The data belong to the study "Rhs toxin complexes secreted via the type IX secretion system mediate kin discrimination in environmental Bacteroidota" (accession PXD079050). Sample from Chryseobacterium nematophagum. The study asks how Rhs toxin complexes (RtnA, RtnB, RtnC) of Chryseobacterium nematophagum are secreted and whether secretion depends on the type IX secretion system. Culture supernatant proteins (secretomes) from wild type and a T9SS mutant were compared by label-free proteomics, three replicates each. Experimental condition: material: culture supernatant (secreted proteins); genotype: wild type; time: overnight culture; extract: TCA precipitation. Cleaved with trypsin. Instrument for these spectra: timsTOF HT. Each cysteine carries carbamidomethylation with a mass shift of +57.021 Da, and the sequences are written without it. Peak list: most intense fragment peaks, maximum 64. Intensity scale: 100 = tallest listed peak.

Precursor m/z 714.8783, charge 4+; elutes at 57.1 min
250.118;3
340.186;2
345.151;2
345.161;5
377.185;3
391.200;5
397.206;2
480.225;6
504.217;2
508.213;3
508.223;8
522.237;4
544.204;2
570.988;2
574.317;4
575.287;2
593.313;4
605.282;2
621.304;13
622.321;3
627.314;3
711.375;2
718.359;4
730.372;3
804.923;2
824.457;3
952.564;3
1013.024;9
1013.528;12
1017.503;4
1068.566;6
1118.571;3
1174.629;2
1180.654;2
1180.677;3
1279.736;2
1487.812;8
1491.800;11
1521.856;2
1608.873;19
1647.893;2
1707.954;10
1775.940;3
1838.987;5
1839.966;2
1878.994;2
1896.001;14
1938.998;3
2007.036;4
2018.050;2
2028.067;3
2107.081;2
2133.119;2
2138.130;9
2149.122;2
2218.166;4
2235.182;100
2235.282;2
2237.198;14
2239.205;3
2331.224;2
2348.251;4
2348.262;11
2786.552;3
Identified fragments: 340.186 is int PIE | 345.161 is b3 | 377.185 is int VNY | 391.200 is int NYI | 397.206 is int PIEG | 480.225 is a4 | 508.223 is b4 | 574.317 is y5 | 593.313 is a5 | 621.304 is b5 | 627.314 is int PIEGMV | 711.375 is y6 | 718.359 is b6 | 804.923 is y14^2 | 824.457 is y7 | 952.564 is y8 | 1013.024 is y18^2 | 1013.528 is y18^2 M+1 | 1017.503 is b9 | 1174.629 is y21^2 | 1180.677 is y10 | 1279.736 is y11 | 1521.856 is y13 | 1608.873 is y14 | 1707.954 is y15 | 1838.987 is y16 | 1878.994 is y17-NH3 | 1896.001 is y17 | 2007.036 is y18-H2O | 2138.130 is y19 | 2218.166 is y20-NH3 | 2235.182 is y20 | 2331.224 is y21-NH3 | 2348.262 is y21
Proposed sequence: MVNYIPIEGMVSQNVLN[Deamidated]KIHNIEAK selected as M+1 - high
Modified residues: deamidation on N17
Intensity explained: 73%
From protein: DUF4403 family protein (D1632_02545, A0A3M7LI18)
Position in protein: 167-191
Taxon: Chryseobacterium nematophagum
Measured neutral mass: 2855.484 Da (M+1 peak)
Order taken from the database: M1-N3, Q13-N14, L16-N17, N21-K25